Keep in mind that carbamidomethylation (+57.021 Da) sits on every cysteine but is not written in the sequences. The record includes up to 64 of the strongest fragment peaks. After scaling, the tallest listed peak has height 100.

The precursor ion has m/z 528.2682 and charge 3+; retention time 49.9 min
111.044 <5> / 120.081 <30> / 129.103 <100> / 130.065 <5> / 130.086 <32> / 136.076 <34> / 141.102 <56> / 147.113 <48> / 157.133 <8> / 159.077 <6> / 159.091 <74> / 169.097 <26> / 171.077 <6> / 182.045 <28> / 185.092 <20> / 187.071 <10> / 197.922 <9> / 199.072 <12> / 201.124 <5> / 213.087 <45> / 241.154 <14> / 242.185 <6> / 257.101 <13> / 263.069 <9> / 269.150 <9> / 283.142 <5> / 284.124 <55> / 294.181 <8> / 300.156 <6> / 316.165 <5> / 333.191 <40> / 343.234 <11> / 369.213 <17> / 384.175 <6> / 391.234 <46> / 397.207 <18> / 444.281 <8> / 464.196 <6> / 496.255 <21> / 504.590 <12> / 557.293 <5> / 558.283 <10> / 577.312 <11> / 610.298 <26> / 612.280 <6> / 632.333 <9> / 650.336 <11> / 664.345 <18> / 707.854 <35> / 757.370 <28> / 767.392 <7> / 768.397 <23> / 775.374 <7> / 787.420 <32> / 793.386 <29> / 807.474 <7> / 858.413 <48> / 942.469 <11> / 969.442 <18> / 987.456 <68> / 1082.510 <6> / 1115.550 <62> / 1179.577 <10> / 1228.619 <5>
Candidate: APDAIKETFNYWK
Probability correct: 99%
Modified residues: none | Formula: C75H107N17O21 | Calculated monoisotopic mass: 1581.7827 Da | Explained intensity: 70% | Bonds covered: 11 of 12 | From protein: Uncharacterized protein (SMACR_08610, A0A8S8ZIB3) | Taxon: Sordaria macrospora | Observed mass: 1581.783 Da | Residues whose order the peaks leave open: A4-I5
Marked peaks: 129.103 y1-H2O | 159.091 Imm-W | 987.456 y7 | 1115.550 y8 | 141.102 a2 | 284.124 b3 | 147.113 y1 | 858.413 y6 | 213.087 int. PD | 333.191 y2 | 707.854 y11 2+ | 136.076 Imm-Y | 130.086 y1-NH3 | 120.081 Imm-F | 757.370 y5 | 610.298 y4 | 169.097 b2 | 496.255 y3 | 185.092 int. PD-CO | 969.442 y7-H2O | 397.207 int. PDAI | 504.590 y12 3+ | 650.336 y10 2+ | 558.283 y8 2+ | 187.071 int. DA | 159.077 int. DA-CO | 300.156 int. DAI | 464.196 int. NYW | 242.185 int. IK | 316.165 y2-NH3
Likely interfering peptide: DM[Oxidation]ESWPFK (2+, m/z 528.23): 263.069 b2 | 294.181 y2 | 391.234 y3 | 577.312 y4 | 664.345 y5 | 793.386 y6

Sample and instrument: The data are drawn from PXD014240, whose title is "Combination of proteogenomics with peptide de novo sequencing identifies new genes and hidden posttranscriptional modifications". The sample analysed here came from Sordaria macrospora. Experimental condition: strain: R19027 (wild type); genotype: wild type; genome: PRJNA391581; material: mycelium; time: 7 days; medium: BMM liquid medium; method: trypsin digestion, pH 8. Proteins were digested with trypsin.